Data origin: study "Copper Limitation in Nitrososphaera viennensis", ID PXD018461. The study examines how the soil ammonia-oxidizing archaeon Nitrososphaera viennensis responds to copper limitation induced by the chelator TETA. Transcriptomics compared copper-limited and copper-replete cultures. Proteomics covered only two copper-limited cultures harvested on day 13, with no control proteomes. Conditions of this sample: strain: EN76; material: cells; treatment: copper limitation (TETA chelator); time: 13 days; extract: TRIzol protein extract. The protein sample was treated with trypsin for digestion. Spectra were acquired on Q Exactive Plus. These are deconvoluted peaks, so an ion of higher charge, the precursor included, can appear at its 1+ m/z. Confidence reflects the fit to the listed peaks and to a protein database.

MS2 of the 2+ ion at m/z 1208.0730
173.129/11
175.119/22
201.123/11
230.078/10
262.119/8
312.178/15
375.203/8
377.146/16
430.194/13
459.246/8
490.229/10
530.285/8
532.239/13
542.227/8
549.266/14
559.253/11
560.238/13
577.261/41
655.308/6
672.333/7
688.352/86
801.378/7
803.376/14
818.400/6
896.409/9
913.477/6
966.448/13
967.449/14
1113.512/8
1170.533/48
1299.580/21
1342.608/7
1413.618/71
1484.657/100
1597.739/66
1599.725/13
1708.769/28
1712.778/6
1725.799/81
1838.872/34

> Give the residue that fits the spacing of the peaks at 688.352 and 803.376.
The gap comes to 115.024. The residue that fits is aspartate (D), residue mass 115.027.

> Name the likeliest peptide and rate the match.
1. TVDNFIQLANEGFYDGTAFHR, 99%

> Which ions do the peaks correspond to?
{"y1": 175.119, "y2": 312.178, "y3": 459.246, "y4": 530.285, "y6": 688.352, "y7": 803.376, "y8": 966.448, "y9": 1113.512, "y10": 1170.533, "y11": 1299.580, "y12": 1413.618, "y13": 1484.657, "y14": 1597.739, "y15": 1725.799, "y16": 1838.872, "b2": 201.123, "b4": 430.194, "b5": 577.261, "b7": 818.400, "y15-NH3": 1708.769, "b5-H2O": 559.253, "b5-NH3": 560.238, "b6-H2O": 672.333, "b7-NH3": 801.378, "b8-H2O": 913.477, "a2": 173.129, "a5": 549.266, "int. DN": 230.078, "int. NF": 262.119, "int. NFI": 375.203, "int. DNF": 377.146, "int. DNFI": 490.229, "y8 isotope": 967.449}

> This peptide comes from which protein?
dolichyl-phosphooligosaccharide-protein glycotransferase (NVIE_025270, A0A060HUN4), residues 772 to 792.

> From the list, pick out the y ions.
y1, y2, y3, y4, y6, y7, y8, y9, y10, y11, y12, y13, y14, y15 and y16.

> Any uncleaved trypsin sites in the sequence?
No missed cleavages.

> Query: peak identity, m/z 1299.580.
For m/z 1299.580, the assignment is y11: the last 11 residues (EGFYDGTAFHR), charge 1+.